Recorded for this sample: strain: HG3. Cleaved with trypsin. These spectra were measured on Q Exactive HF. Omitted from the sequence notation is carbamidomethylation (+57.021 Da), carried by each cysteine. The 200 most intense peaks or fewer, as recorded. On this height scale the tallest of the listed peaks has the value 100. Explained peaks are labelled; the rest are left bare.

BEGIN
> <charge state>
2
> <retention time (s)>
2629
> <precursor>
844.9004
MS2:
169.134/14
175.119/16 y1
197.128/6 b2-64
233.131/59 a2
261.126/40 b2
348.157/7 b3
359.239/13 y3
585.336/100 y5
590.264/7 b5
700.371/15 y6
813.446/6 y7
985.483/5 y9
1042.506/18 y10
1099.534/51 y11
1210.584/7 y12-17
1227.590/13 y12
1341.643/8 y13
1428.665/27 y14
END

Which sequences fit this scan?
M[+15.9949]LSNQGGGDIDPEALR (prob. 99%)

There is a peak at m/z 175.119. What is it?
mz=175.119; ion=y1; description=the last residue (R), charge 1+